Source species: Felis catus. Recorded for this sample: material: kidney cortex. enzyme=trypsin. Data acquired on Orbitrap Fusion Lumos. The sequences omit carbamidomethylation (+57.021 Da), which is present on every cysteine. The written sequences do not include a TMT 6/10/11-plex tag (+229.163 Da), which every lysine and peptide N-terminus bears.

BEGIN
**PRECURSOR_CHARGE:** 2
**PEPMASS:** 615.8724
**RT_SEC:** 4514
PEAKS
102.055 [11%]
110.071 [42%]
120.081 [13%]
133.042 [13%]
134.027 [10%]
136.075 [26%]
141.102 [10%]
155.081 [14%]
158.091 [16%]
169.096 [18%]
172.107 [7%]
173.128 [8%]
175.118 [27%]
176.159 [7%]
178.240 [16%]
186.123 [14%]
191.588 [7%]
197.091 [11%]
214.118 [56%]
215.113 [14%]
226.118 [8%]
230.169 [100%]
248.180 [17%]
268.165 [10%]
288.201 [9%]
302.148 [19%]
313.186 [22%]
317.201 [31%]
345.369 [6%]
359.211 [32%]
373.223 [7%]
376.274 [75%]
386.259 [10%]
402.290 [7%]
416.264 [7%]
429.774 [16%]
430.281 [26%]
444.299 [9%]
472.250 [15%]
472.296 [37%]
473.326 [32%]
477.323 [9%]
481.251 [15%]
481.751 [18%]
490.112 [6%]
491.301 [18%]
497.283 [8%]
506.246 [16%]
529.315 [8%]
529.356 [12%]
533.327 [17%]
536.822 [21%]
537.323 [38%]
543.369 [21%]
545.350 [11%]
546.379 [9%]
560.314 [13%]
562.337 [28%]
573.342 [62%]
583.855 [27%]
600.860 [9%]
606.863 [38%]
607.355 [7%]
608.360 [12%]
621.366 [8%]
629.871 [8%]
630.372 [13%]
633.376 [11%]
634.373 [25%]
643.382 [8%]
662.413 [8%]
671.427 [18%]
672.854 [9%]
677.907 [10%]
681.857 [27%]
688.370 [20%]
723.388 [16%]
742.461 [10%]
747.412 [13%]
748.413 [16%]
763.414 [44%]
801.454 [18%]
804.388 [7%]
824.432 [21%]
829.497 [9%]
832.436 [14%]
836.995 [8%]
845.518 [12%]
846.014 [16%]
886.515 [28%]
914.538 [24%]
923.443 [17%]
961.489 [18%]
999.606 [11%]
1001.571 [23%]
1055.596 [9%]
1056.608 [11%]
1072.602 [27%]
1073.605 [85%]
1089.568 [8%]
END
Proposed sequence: SLLQASGLGR (99%)
Modified residues: only the fixed ones | Chemical formula: C50[13C]4H96N15[15N]O16 | Error: +0.6 ppm | Share of listed intensity explained: 24% | Protein: Solute carrier family 12 member 1 (SLC12A1, A0ABI7XXG8) | Position in protein: 795-804 | Organism: Felis catus | Measured neutral mass: 1229.730 Da | Stretches of unproven order: none
Peak assignments: y(1)-NH3 (158.091), y(1) (175.118), y(2)-NH3 (215.113), tag ion (230.169), b(1) (317.201), a(2) (402.290), b(2) (430.281), y(5)-NH3 (472.250), b(3) (543.369), y(6) (560.314), precursor-H2O 2+ (606.863), precursor-NH3 2+ (607.355), b(4) (671.427), y(7) (688.370), b(5) (742.461), y(8) (801.454), b(6) (829.497), b(7) (886.515), y(9) (914.538), b(8) (999.606)